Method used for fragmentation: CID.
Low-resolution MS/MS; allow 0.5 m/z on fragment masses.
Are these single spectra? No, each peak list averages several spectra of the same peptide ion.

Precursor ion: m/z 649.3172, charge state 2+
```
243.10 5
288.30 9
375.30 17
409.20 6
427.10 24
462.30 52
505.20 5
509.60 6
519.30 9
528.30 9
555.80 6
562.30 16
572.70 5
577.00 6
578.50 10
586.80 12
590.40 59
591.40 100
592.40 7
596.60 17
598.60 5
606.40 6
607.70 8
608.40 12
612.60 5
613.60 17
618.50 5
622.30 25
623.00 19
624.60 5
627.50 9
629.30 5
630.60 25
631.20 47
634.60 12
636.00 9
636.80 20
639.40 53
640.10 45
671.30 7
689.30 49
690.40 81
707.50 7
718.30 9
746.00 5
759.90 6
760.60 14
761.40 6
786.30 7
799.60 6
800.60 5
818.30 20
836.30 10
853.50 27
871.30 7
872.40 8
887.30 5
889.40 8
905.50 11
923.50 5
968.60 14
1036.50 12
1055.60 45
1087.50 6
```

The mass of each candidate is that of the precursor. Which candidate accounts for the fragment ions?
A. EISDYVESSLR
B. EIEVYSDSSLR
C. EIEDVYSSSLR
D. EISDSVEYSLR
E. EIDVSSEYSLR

Choose A, EISDYVESSLR. Matched fragment ions of the b and y series: 15 for A, 10 for B, 8 for C, 11 for D and 8 for E.

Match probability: 99%
Fragment ions:
* 288.30 = y2
* 375.30 = y3
* 462.30 = y4
* 591.40 = y5
* 690.40 = y6
* 853.50 = y7
* 968.60 = y8
* 1055.60 = y9
* 528.30 = y9^2
* 243.10 = b2
* 608.40 = b5
* 707.50 = b6
* 836.30 = b7
* 923.50 = b8
* 519.30 = y9-18^2
* 590.40 = b5-18
* 689.30 = b6-18
* 905.50 = b8-18
* 427.10 = b4-18 or y7^2
* 640.10 = p-18^2
* 592.40 = y5+i